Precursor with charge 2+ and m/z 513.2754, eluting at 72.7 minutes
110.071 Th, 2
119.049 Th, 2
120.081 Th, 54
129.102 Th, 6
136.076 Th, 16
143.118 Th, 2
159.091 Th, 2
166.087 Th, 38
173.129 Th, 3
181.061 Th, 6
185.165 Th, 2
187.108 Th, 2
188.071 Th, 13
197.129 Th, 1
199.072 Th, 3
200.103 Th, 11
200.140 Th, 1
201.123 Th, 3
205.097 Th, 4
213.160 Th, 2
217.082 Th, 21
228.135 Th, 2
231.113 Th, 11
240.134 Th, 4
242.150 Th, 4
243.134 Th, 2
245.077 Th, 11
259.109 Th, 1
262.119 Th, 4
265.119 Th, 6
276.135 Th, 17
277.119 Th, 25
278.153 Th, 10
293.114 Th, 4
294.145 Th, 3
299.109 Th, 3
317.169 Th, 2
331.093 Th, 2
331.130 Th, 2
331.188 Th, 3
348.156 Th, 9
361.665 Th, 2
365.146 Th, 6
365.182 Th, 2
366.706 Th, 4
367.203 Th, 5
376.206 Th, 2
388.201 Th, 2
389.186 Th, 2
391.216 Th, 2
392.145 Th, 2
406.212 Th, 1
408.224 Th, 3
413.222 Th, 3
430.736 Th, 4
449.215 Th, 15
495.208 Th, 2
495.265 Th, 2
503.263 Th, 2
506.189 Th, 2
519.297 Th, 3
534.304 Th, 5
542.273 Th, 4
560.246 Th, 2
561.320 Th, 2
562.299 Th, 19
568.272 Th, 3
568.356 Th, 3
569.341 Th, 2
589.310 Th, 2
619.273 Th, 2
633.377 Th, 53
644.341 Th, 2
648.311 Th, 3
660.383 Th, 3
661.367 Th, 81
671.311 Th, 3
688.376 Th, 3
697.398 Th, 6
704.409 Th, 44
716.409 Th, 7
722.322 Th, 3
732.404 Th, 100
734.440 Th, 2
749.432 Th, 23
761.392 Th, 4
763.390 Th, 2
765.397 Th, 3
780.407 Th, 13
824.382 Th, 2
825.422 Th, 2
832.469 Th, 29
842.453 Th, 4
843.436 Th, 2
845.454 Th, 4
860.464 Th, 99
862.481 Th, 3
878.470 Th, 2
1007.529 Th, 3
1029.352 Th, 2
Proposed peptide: YERLVAQF
Probability: 99%
Modified residues: none
Elemental formula: C48H72N12O13
Calculated monoisotopic mass: 1024.5342 Da
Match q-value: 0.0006
From protein: Cleavage stimulation factor subunit 3 (CSTF3, Q12996)
Position in protein: 54-61
Species: Homo sapiens
Order not shown by the fragments: none
Peak assignments: 732.404 [b6]; 860.464 [b7]; 661.367 [b5]; 120.081 [imm(F)]; 633.377 [a5]; 704.409 [a6]; 166.087 [y1]; 832.469 [a7]; 277.119 [y2-NH3]; 562.299 [b4]; 276.135 [y2-H2O]; 136.076 [imm(Y)]; 449.215 [b3]; 200.103 [internal-AQ]; 348.156 [y3-NH3]; 716.409 [y6-NH3]; 265.119 [a2]; 534.304 [a4]; 845.454 [y7-NH3]; 293.114 [b2]; 366.706 [b6²⁺]; 430.736 [b7²⁺]; 842.453 [b7-H2O]; 294.145 [y2]; 331.188 [b5²⁺]; 862.481 [y7]; 644.341 [b5-NH3]; 185.165 [internal-LV-CO]; 365.182 [y3]; 213.160 [internal-LV]; 843.436 [b7-NH3]
Probable second peptide in the scan: DEFNLQKM/2 at m/z 512.74, with 245.077 [b2]; 278.153 [y2]; 392.145 [b3]; 406.212 [y3]; 506.189 [b4]; 519.297 [y4]; 619.273 [b5]; 780.407 [y6]

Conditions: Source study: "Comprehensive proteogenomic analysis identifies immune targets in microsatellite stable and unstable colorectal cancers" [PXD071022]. Species sampled: Homo sapiens. Conditions of this sample: material: primary tumor tissue (large intestine); clinical group: colorectal adenocarcinoma; extract: HLA class I peptides (W6/32 immunoprecipitation). The peptides went into the measurement without being digested by a protease. Spectrometer: Orbitrap Ascend.